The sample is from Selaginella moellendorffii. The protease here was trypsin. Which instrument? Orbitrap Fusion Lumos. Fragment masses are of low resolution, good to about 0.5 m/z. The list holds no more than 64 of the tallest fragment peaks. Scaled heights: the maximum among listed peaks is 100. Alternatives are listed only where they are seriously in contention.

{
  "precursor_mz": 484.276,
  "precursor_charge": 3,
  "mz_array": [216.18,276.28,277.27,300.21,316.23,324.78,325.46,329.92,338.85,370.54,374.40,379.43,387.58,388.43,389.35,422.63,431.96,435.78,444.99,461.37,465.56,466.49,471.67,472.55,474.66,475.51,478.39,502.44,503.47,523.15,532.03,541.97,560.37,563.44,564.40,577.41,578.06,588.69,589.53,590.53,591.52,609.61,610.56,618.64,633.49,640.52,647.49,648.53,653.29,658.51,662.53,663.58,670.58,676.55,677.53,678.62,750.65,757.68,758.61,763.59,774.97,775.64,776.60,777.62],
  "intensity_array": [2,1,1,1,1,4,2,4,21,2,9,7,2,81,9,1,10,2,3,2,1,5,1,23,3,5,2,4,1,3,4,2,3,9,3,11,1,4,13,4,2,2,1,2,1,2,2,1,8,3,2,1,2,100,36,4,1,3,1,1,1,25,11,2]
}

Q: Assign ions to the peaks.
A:
338.85 → y6++ or b6++
388.43 → y7++ or b7++
389.35 → y3
431.96 → b8++
444.99 → y8++
502.44 → y4
503.47 → y4 iso1
532.03 → b10++
563.44 → b5
564.40 → b5 iso1
588.69 → b11++
589.53 → y5
590.53 → y5 iso1
676.55 → y6 or b6
775.64 → y7 or b7

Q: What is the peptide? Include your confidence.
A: SKFEALVSSLIEK
Estimated probability: 0.99